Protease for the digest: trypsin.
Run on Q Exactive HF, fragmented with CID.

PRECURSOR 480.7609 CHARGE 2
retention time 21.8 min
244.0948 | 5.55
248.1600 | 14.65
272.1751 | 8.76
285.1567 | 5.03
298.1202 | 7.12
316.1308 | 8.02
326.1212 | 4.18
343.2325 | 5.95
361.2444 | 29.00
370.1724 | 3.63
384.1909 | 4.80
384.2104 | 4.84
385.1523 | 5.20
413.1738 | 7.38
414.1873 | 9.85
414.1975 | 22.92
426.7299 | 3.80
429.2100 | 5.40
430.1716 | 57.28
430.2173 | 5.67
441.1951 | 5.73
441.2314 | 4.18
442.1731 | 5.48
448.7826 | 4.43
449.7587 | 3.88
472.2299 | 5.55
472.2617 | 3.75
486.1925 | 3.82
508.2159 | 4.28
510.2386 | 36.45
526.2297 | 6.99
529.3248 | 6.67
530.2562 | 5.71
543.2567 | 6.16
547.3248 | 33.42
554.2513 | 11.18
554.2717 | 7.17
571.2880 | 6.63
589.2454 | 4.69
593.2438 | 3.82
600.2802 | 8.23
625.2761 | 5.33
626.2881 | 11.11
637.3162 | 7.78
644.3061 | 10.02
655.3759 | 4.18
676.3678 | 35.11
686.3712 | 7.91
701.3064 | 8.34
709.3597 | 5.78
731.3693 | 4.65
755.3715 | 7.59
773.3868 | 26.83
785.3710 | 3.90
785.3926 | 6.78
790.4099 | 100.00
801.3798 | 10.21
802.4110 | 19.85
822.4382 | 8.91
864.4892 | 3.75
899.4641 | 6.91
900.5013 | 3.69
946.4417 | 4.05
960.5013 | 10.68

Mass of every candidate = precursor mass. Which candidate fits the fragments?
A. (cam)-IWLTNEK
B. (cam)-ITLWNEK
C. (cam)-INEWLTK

Option C, (cam)-INEWLTK. How many b and y ions does each candidate match? 1 for A, 1 for B and 8 for C.

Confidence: good
Assignments:
790.4099: y6
430.1716: internal NEW
676.3678: y5
547.3248: y4
361.2444: y3
773.3868: y6-NH3
414.1975: b3
248.1600: y2
600.2802: b4
543.2567: internal NEWL
343.2325: y3-H2O
285.1567: b2